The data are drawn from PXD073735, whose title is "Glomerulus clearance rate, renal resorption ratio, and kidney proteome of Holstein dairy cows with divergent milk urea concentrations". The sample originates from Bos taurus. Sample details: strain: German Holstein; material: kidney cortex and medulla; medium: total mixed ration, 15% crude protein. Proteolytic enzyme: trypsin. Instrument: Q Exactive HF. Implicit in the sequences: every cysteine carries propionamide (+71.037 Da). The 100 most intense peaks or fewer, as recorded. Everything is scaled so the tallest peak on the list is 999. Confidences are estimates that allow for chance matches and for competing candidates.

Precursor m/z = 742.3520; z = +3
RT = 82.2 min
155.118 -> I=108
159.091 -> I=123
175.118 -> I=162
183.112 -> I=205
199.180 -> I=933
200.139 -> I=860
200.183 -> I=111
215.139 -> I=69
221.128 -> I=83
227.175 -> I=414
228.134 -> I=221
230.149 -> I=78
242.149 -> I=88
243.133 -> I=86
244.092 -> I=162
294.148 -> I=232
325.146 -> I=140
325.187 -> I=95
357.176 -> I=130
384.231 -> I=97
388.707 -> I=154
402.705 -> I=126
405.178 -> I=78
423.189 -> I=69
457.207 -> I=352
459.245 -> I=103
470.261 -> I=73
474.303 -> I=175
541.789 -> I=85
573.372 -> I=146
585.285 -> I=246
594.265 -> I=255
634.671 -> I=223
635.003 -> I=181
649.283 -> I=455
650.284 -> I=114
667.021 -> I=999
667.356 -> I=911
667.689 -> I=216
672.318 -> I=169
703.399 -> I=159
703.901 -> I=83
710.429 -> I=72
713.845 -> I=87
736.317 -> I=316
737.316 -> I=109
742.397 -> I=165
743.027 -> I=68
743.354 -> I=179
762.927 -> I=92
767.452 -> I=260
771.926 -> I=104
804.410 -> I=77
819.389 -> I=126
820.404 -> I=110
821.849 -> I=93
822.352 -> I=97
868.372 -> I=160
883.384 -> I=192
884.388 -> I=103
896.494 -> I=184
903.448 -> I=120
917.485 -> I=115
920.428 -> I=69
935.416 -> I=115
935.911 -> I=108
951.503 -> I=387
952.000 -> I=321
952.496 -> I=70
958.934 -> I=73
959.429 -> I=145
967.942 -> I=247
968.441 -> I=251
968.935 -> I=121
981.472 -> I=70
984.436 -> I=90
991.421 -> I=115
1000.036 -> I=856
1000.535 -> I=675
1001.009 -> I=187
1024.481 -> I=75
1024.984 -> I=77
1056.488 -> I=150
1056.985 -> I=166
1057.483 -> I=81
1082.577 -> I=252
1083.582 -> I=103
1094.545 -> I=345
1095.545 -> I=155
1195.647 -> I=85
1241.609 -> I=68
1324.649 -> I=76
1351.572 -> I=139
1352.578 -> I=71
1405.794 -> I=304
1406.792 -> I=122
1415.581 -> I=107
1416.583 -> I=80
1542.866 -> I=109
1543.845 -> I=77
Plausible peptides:
1. ILENIQVFDFTFSPEEM(ox)K with a sodium ion in place of a proton (+21.982 Da) (unlocalised)	90%
Explained peaks:
199.180	a2
649.283	y5
227.175	b2
1094.545	b9
736.317	y6
585.285	y5-CH4SO
294.148	y2
883.384	y7
672.318	y6-CH4SO
1056.985	y17++ iso1
1095.545	b9 iso1
1056.488	y17++
325.146	y5++
1351.572	y11-CH4SO
357.176	int. LEN
819.389	y7-CH4SO
991.421	y16-NH3++
935.416	y15++
650.284	y5 iso1
200.183	a2 iso1
737.316	y6 iso1
935.911	y15++ iso1
1415.581	y11
884.388	y7 iso1
822.352	y13++ iso1
821.849	y13++
984.436	y8
1057.483	y17++ iso2
1416.583	y11 iso1
230.149	y2-CH4SO
405.178	y3-H2O
1024.984	y17-CH4SO++ iso1
1324.649	b11-H2O
1024.481	y17-CH4SO++
470.261	b4
1352.578	y11-CH4SO iso1
423.189	y3
920.428	y8-CH4SO
1241.609	b10